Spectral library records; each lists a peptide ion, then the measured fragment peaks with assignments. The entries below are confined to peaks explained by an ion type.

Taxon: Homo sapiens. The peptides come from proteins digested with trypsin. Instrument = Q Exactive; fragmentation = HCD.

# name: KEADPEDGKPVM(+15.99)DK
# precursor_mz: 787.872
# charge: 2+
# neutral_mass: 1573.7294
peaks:
129.1021|45 [y1-H2O], 147.1126|3 [y1]
240.1339|24 [b2-H2O], 258.1447|14 [b2]
262.1391|4 [y2], 329.1814|10 [b3]
342.1278|4 [internal DPE], 345.1759|8 [y3-CH4SO]
398.2029|3 [internal DGKP], 409.1740|12 [y3]
426.1976|13 [b4-H2O], 427.1818|10 [b4-NH3]
444.2081|100 [b4], 459.1900|3 [internal PVM(+15.99)D]
527.2444|15 [internal PEDGK], 541.2971|17 [y5-CH4SO]
566.2704|21 [y10^2], 605.2944|46 [y5]
659.3021|7 [y12^2], 670.3036|3 [b6]
691.8241|10 [y13-CH4SO^2], 714.8187|19 [b13^2]
723.8229|18 [y13^2], 726.4121|10 [y7-CH4SO]
755.8711|89 [p-CH4SO^2], 778.8651|19 [p-H2O^2]
785.3291|24 [b7], 790.4081|23 [y7]
905.4368|8 [y8], 970.4418|29 [b9]
1067.5338|48 [y10-CH4SO], 1113.5162|9 [y10-H2O]
1131.5326|87 [y10], 1166.5658|8 [b11]
1182.5590|3 [y11-CH4SO], 1246.5605|8 [y11]
1253.5995|6 [y12-CH4SO], 1317.5990|11 [y12]
1446.6357|4 [y13]
Probability correct: 99%

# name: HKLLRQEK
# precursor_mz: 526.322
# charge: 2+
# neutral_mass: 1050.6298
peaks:
110.0713|87 [Imm-H], 129.1021|33 [y1-H2O]
130.0861|2 [y1-NH3], 147.1126|4 [y1]
248.1503|11 [b2-H2O], 249.1339|1 [b2-NH3]
266.1606|22 [b2], 361.2334|6 [b3-H2O]
379.2446|6 [b3], 387.1869|1 [y3-NH3]
388.7471|2 [b6^2], 393.7452|2 [y6^2]
449.2796|3 [y7-NH3^2], 453.2687|10 [b7^2]
457.7918|22 [y7^2], 517.3161|13 [p-H2O^2]
517.8098|13 [p-NH3^2], 560.3140|5 [y4]
673.3973|18 [y5], 768.4712|6 [y6-H2O]
769.4568|7 [y6-NH3], 786.4805|100 [y6]
896.5649|2 [y7-H2O], 897.5479|4 [y7-NH3]
905.5332|3 [b7], 914.5752|45 [y7]
Probability correct: 99%

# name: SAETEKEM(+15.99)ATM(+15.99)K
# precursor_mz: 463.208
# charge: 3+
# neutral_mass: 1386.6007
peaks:
102.0552|12 [Imm-E], 129.1021|58 [y1-H2O]
130.0862|6 [y1-NH3], 131.0813|100 [a2]
147.1125|10 [y1], 159.0762|39 [b2]
173.0919|5 [internal AT], 201.0868|4 [internal AE]
203.1024|8 [internal ET-CO], 213.0868|6 [internal ET-H2O]
230.1498|5 [y2-CH4SO], 231.0971|6 [internal ET]
288.1184|3 [b3], 294.1477|8 [y2]
331.1974|3 [y3-CH4SO], 377.1805|3 [y3-H2O]
395.1961|6 [y3], 402.2351|3 [y4-CH4SO]
403.7069|6 [y7-CH4SO^2], 435.7057|10 [y7^2]
466.2320|5 [y4], 468.2283|4 [y8-CH4SO^2]
491.2222|6 [y8-H2O^2], 500.2277|5 [y8^2]
518.7517|17 [y9-CH4SO^2], 541.7454|3 [y9-H2O^2]
549.2695|6 [y5-CH4SO], 550.7509|15 [y9^2]
583.2723|15 [y10-CH4SO^2], 606.2660|13 [y10-H2O^2]
613.2666|4 [y5], 615.2710|9 [y10^2]
618.7908|5 [y11-CH4SO^2], 650.7898|2 [y11^2]
678.3108|13 [y6-CH4SO], 724.3013|2 [y6-H2O]
742.3108|9 [y6], 806.4056|9 [y7-CH4SO]
870.4036|6 [y7], 935.4489|4 [y8-CH4SO]
Probability correct: 99%

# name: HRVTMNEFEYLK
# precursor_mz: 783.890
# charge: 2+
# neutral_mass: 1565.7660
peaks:
110.0714|28 [Imm-H], 120.0807|18 [Imm-F]
129.1021|58 [y1-H2O], 130.0861|30 [y1-NH3]
136.0755|49 [Imm-Y], 147.1125|57 [y1]
260.1965|26 [y2], 294.1662|10 [b2]
423.2597|21 [y3], 434.7074|31 [b7^2]
508.2406|29 [b8^2], 572.7626|100 [b9^2]
654.2933|36 [b10^2], 699.3671|8 [y5]
710.8398|8 [b11^2], 739.3643|8 [b6]
775.3723|13 [p-NH3^2], 840.4089|12 [a7]
868.4069|30 [b7], 1015.4796|15 [b8]
1116.5236|16 [a9], 1144.5179|87 [b9]
1273.6143|8 [y10], 1279.5868|22 [a10]
1307.5820|49 [b10], 1392.6674|26 [a11]
1420.6653|20 [b11]
Probability correct: 99%

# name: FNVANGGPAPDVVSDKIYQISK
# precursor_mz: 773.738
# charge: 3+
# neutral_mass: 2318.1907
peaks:
120.0808|44 [Imm-F], 129.1021|8 [y1-H2O]
136.0754|4 [Imm-Y], 147.1125|6 [y1]
169.0970|4 [internal PA], 186.1235|7 [internal NV-CO]
212.1028|7 [internal GGP], 213.0869|5 [internal PD]
214.1186|6 [internal NV], 234.1239|6 [a2]
234.1446|14 [y2], 245.0918|12 [b2-NH3]
262.1182|100 [b2], 283.1397|6 [internal GGPA]
285.1553|5 [internal NVA], 312.1549|7 [internal PDV]
347.2285|8 [y3], 361.1866|27 [b3]
432.2237|5 [b4], 475.2866|5 [y4]
638.3495|11 [y5], 640.3652|4 [y11^2]
746.4047|39 [y13^2], 751.4329|6 [y6]
830.4490|18 [y15^2], 858.9607|12 [y16^2]
879.5291|7 [y7], 887.4702|13 [y17^2]
935.9812|4 [y18-NH3^2], 944.4920|12 [y18^2]
980.0106|11 [y19^2], 1081.5867|18 [y9]
1180.6542|13 [y10], 1279.7236|5 [y11]
1491.8030|34 [y13]
Probability correct: 99%